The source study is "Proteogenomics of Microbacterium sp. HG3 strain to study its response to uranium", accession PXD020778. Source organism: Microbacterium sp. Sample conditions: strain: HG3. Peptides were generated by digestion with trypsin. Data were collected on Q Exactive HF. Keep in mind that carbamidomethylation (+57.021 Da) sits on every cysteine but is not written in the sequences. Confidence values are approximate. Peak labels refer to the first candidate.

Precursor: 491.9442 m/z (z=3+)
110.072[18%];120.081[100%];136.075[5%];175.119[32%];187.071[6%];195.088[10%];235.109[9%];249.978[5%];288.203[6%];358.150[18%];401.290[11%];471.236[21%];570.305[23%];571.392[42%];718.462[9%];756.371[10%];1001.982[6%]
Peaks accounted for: y1 +R at 175.119 | y2 +L at 288.203 | y3 +L at 401.290 | y5 +GL at 571.392 | y6 +F at 718.462 | b2 +HG at 195.088 | b3 +Y at 358.150 | b4 +L at 471.236 | b5 +V at 570.305 | b7 +AD at 756.371 | AD internal at 187.071 | immonium H at 110.072 | immonium F at 120.081 | immonium Y at 136.075
Likeliest peptide: HGYLVADFGLLLR - confident
Formula: C70H108N18O17 | Precursor mass error: -2.2 ppm | Intensity explained: 94% | Cleavages seen: 9 of 12 | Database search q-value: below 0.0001 | Observed mass: 1472.811 Da | Stretches of unproven order: H1-G2, A6-D7, G9-L10